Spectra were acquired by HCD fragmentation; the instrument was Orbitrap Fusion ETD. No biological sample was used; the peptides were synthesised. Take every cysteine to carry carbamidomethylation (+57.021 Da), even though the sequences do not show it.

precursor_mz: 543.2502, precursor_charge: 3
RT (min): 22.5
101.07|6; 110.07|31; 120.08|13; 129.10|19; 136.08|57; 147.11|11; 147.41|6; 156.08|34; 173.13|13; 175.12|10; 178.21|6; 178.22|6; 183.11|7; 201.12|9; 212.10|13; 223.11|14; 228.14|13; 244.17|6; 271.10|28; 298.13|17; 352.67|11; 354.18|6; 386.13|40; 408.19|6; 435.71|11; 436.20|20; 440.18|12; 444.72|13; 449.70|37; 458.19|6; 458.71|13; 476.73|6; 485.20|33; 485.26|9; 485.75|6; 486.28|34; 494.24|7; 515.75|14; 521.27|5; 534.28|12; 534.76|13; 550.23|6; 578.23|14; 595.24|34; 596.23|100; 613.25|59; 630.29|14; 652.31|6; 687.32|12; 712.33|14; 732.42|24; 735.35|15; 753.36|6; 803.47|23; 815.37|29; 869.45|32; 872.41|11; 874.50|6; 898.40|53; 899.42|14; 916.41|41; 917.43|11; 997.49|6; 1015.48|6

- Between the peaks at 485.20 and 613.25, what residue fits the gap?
  The spacing comes out at 128.05. That corresponds to glutamine (Q), residue mass 128.06.

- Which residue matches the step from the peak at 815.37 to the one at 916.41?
  A residue mass of 101.05, that of threonine (T), matches the observed gap of 101.04.

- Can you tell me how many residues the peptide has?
  14 residues in total.

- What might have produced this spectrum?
  YSIHEGQTVQVDDH, firm

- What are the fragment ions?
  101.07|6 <Q immonium>; 110.07|31 <H immonium>; 120.08|13 <?>; 129.10|19 <?>; 136.08|57 <Y immonium>; 147.11|11 <?>; 147.41|6 <?>; 156.08|34 <y1>; 173.13|13 <SI-CO internal>; 175.12|10 <?>; 178.21|6 <?>; 178.22|6 <?>; 183.11|7 <SI-H2O internal>; 201.12|9 <SI internal>; 212.10|13 <?>; 223.11|14 <a2>; 228.14|13 <VQ internal>; 244.17|6 <?>; 271.10|28 <y2>; 298.13|17 <y5-H2O(2+)>; 352.67|11 <?>; 354.18|6 <?>; 386.13|40 <y3>; 408.19|6 <b7(2+)>; 435.71|11 <?>; 436.20|20 <?>; 440.18|12 <?>; 444.72|13 <?>; 449.70|37 <b8-H2O(2+)>; 458.19|6 <QVDD internal>; 458.71|13 <b8(2+)>; 476.73|6 <?>; 485.20|33 <y4>; 485.26|9 <?>; 485.75|6 <?>; 486.28|34 <?>; 494.24|7 <?>; 515.75|14 <?>; 521.27|5 <?>; 534.28|12 <?>; 534.76|13 <?>; 550.23|6 <?>; 578.23|14 <?>; 595.24|34 <y5-H2O>; 596.23|100 <y5-NH3>; 613.25|59 <y5>; 630.29|14 <b5>; 652.31|6 <?>; 687.32|12 <b6>; 712.33|14 <y6>; 732.42|24 <?>; 735.35|15 <?>; 753.36|6 <?>; 803.47|23 <?>; 815.37|29 <b7>; 869.45|32 <?>; 872.41|11 <?>; 874.50|6 <?>; 898.40|53 <b8-H2O>; 899.42|14 <?>; 916.41|41 <b8>; 917.43|11 <?>; 997.49|6 <b9-H2O>; 1015.48|6 <b9>